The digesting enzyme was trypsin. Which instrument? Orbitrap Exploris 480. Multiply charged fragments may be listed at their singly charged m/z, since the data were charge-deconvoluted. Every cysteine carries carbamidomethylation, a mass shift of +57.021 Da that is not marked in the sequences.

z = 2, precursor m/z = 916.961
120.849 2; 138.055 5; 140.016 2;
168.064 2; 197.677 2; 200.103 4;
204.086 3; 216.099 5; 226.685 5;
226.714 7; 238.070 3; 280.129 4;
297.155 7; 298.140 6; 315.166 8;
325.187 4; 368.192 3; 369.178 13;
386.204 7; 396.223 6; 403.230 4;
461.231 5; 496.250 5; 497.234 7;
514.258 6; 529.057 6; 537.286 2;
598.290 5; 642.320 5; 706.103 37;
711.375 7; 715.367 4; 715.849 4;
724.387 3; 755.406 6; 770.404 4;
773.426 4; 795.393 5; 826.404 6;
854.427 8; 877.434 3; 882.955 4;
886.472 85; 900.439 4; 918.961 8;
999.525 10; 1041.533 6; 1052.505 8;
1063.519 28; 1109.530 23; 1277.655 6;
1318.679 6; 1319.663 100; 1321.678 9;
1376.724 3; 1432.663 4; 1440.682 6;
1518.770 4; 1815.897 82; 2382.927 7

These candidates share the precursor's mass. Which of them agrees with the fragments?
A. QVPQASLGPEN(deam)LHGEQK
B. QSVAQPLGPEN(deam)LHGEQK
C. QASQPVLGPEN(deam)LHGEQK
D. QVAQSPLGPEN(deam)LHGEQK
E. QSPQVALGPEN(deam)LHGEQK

B
Count the b and y ions that match: 9 for A, 14 for B, 10 for C, 10 for D and 9 for E.

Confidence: near certain, 99%
Assigned peaks:
- 461.231: y4+
- 598.290: y5+
- 711.375: y6+
- 826.404: y7+
- 1052.505: y9+
- 1109.530: y10+
- 1319.663: y12+
- 1518.770: y14+
- 216.099: b2+
- 315.166: b3+
- 386.204: b4+
- 514.258: b5+
- 724.387: b7+
- 715.367: b14++
- 715.849: y13-NH3++
- 297.155: b3-H2O+
- 298.140: b3-NH3+
- 368.192: b4-H2O+
- 369.178: b4-NH3+
- 496.250: b5-H2O+
- 497.234: b5-NH3+
- 396.223: internal-VAQP